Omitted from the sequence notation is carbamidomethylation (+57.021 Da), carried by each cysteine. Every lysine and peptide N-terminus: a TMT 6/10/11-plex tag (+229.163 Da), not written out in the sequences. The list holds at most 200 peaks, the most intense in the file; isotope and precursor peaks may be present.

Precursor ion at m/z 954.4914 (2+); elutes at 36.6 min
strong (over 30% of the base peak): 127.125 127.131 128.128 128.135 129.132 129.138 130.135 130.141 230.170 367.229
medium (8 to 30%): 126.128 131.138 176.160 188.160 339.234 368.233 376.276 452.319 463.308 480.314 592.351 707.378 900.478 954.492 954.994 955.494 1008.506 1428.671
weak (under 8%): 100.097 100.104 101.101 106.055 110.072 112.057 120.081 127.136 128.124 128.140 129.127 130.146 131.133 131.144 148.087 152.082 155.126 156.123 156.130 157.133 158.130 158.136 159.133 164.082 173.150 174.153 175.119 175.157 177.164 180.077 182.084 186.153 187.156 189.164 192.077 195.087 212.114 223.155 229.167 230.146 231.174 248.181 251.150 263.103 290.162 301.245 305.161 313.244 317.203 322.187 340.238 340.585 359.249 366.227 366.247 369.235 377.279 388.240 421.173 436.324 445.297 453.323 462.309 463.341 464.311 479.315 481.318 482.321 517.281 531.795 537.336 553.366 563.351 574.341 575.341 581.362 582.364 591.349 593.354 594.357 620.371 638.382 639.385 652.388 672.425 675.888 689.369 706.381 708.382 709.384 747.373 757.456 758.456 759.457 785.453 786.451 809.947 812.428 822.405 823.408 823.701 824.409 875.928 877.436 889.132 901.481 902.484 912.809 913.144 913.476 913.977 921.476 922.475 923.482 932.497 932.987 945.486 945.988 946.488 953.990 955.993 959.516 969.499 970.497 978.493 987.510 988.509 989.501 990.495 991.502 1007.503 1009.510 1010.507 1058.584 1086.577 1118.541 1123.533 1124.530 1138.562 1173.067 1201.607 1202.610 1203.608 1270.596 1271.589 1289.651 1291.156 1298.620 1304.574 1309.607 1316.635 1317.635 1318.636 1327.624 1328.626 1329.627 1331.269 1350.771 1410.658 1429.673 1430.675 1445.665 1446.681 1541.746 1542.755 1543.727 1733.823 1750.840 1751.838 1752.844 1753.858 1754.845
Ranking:
1) HITGFDSVDDESK, 0.99
Chemical formula: C77[13C]8H132N18[15N]2O29 | Monoisotopic mass: 1906.9678 Da | Share of listed intensity explained: 89% | Cleavages seen: 12 of 12 | Species: Mus musculus
Assignments: 376.276 (y1); 463.308 (y2); 592.351 (y3); 707.378 (y4); 822.405 (y5); 921.476 (y6); 1008.506 (y7); 1123.533 (y8); 1270.596 (y9); 1327.624 (y10); 1428.671 (y11); 1541.746 (y12); 367.229 (b1); 480.314 (b2); 581.362 (b3); 638.382 (b4); 785.453 (b5); 900.478 (b6); 987.510 (b7); 1086.577 (b8); 1201.607 (b9); 1316.635 (b10); 1445.665 (b11); 359.249 (y1-NH3); 445.297 (y2-H2O); 574.341 (y3-H2O); 689.369 (y4-H2O); 990.495 (y7-H2O); 1309.607 (y10-H2O); 1410.658 (y11-H2O); 563.351 (b3-H2O); 620.371 (b4-H2O); 969.499 (b7-H2O); 1298.620 (b10-H2O); 339.234 (a1); 452.319 (a2); 553.366 (a3); 757.456 (a5); 959.516 (a7); 1058.584 (a8); 945.486 (precursor-H2O++); 954.492 (precursor++); 263.103 (int(FD)); 421.173 (int(TGFD)); 110.072 (H immonium); 120.081 (F immonium); 230.170 (whole tag); 126.128 (reporter); 127.125 (reporter); 127.131 (reporter); 127.136 (reporter); 128.124 (reporter); 128.128 (reporter); 128.135 (reporter); 128.140 (reporter); 129.127 (reporter); 129.132 (reporter); 129.138 (reporter); 130.135 (reporter); 130.141 (reporter); 130.146 (reporter); 131.133 (reporter); 131.138 (reporter); 131.144 (reporter); 231.174 (whole tag isotope); 340.238 (a1 isotope); 368.233 (b1 isotope); 369.235 (b1 2nd isotope); 377.279 (y1 isotope); 453.323 (a2 isotope); 464.311 (y2 isotope); 481.318 (b2 isotope); 482.321 (b2 2nd isotope); 575.341 (y3-H2O isotope); 582.364 (b3 isotope); 593.354 (y3 isotope); 594.357 (y3 2nd isotope); 639.385 (b4 isotope); 708.382 (y4 isotope); 709.384 (y4 2nd isotope); 758.456 (a5 isotope); 759.457 (a5 2nd isotope); 786.451 (b5 isotope); 823.408 (y5 isotope); 824.409 (y5 2nd isotope); 901.481 (b6 isotope); 902.484 (b6 2nd isotope); 922.475 (y6 isotope); 923.482 (y6 2nd isotope); 945.988 (precursor-H2O++ isotope); 946.488 (precursor-H2O++ 2nd isotope); 954.994 (precursor++ isotope); 955.494 (precursor++ 2nd isotope); 955.993 (precursor++ 3rd isotope); 970.497 (b7-H2O isotope); 988.509 (b7 isotope); 991.502 (y7-H2O isotope); 1009.510 (y7 isotope); 1010.507 (y7 2nd isotope); 1124.530 (y8 isotope); 1202.610 (b9 isotope); 1203.608 (b9 2nd isotope); 1271.589 (y9 isotope); 1317.635 (b10 isotope); 1318.636 (b10 2nd isotope); 1328.626 (y10 isotope); 1329.627 (y10 2nd isotope); 1429.673 (y11 isotope); 1430.675 (y11 2nd isotope); 1542.755 (y12 isotope)

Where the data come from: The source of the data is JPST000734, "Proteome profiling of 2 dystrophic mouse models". The sample derives from Mus musculus. Recorded for this sample: strain: C57BL/6 background; material: tibialis anterior muscle; health: mixed: healthy and Duchenne muscular dystrophy models; time: 16 weeks of age; multiplexed genotypes: wild type, mdx, mdx52 (3 mice each); fraction: IEF fraction 36. Protease for the digest: trypsin. The measurements used Q Exactive as the mass spectrometer and HCD for fragmentation.